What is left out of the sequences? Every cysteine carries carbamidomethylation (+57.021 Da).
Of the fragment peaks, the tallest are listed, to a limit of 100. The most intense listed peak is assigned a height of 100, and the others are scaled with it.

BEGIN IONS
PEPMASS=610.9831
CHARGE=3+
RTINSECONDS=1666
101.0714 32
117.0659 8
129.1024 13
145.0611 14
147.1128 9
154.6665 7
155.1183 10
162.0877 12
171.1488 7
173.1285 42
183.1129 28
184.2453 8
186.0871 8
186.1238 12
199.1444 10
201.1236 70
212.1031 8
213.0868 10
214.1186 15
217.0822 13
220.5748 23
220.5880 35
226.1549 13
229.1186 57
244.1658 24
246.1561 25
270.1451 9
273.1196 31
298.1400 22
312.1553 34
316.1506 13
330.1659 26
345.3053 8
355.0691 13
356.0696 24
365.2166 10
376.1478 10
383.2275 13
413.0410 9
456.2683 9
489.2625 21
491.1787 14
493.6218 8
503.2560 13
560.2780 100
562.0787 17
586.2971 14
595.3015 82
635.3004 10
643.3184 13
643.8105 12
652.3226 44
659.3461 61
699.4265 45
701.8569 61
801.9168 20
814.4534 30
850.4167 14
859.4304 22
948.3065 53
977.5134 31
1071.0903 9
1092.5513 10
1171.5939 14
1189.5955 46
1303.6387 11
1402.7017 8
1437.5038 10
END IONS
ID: IDTVVNPDYN[+0.9840]GNRKPK (firm, 99%)
PTMs: deamidation on N10; Molecular formula: C79H127N23O27; Monoisotopic mass: 1829.9272 Da; Intensity explained: 58%; Cleavages seen: 12 of 15; Residues whose order the peaks leave open: G11-K14
Fragment assignments: 129.1024 (y1-H2O), 147.1128 (y1), 171.1488 (int(VV-CO)), 186.1238 (int(VN-CO)), 199.1444 (int(VV)), 201.1236 (a2), 212.1031 (int(NP)), 213.0868 (int(PD)), 214.1186 (int(VN)), 217.0822 (int(DT)), 226.1549 (y2-H2O), 229.1186 (b2), 244.1658 (y2), 298.1400 (int(DTV-H2O)), 312.1553 (b3-H2O), 316.1506 (int(DTV)), 330.1659 (b3), 376.1478 (int(PDY)), 456.2683 (int(GNRK)), 489.2625 (y8++), 491.1787 (int(PDYN[+0.9840])), 586.2971 (y10-H2O++), 595.3015 (y10++), 643.3184 (y11-H2O++), 643.8105 (y11-NH3++), 652.3226 (y11++), 699.4265 (y6), 701.8569 (y12++), 801.9168 (y14++), 814.4534 (y7), 850.4167 (y15-H2O++), 859.4304 (y15++), 977.5134 (y8), 1092.5513 (y9), 1171.5939 (y10-H2O), 1189.5955 (y10), 1303.6387 (y11), 1402.7017 (y12)

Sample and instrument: Peptides were produced with trypsin as the protease. For these measurements the instrument was Q Exactive and fragmentation was done by HCD.